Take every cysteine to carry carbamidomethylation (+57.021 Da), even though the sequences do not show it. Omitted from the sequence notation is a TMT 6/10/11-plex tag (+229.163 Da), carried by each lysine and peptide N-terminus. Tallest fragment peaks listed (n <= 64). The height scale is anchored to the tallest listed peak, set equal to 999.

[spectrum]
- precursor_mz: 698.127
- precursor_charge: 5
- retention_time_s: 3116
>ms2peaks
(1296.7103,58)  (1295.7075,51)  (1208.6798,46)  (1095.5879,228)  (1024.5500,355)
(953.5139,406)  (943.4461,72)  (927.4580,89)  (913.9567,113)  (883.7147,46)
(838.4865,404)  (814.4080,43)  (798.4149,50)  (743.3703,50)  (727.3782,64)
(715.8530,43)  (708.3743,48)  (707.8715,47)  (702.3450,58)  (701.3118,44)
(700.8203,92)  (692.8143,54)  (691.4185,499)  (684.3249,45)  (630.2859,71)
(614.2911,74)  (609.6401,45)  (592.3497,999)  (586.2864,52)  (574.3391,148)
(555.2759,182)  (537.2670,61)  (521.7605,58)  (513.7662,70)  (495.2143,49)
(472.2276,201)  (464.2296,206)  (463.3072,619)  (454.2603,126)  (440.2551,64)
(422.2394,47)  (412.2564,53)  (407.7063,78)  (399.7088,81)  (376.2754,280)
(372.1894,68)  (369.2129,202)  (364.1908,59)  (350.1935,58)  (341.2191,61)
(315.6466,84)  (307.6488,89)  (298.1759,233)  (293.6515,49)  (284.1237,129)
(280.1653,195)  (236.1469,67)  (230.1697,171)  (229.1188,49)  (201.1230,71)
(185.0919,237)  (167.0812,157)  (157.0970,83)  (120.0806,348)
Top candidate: SHCIAEVENDEM(ox)PADLPSLAADFVESK, carrying a calcium ion in place of two protons (+37.947 Da) at an undetermined site - 0.65 / SH(ox)CIAEVENDEMPADLPSLAADFVESK with a calcium ion in place of two protons (+37.947 Da); the site is not settled - 0.15
Observed mass: 3485.599 Da
Peak labels for the leading candidate: {"376.2754": "y1", "463.3072": "y2", "592.3497": "y3", "691.4185": "y4", "838.4865": "y5", "953.5139": "y6", "1024.5500": "y7", "1095.5879": "y8", "1208.6798": "y9", "1295.7075": "y10", "913.9567": "y15^2", "454.2603": "b2", "614.2911": "b3", "307.6488": "b3^2", "727.3782": "b4", "364.1908": "b4^2", "798.4149": "b5", "399.7088": "b5^2", "927.4580": "b6", "464.2296": "b6^2", "513.7662": "b7^2", "692.8143": "b10^2", "574.3391": "y3-H2O", "157.0970": "internal PS-CO", "167.0812": "internal PS-H2O", "185.0919": "internal PS", "201.1230": "internal SL", "229.1188": "internal EV", "280.1653": "internal LPS-H2O", "298.1759": "internal LPS", "369.2129": "internal PSLA", "555.2759": "internal PSLAAD", "120.0806": "imm. F", "230.1697": "cleaved tag", "1296.7103": "y10 isotope"}

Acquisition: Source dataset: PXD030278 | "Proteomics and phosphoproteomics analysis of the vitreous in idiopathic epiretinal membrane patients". Taxon: Homo sapiens. Vitreous lysed with protease and phosphatase inhibitors, acetone-precipitated, trypsin-digested, TMT-labelled, high-pH RP fractionated into 9 fractions, IMAC phosphopeptide enrichment; nanoLC-MS/MS on Orbitrap Exploris 480 with FAIMS, DDA HCD. Sample conditions: material: vitreous humor. Digestion protease: trypsin. Instrument: Orbitrap Exploris 480; fragmentation: HCD.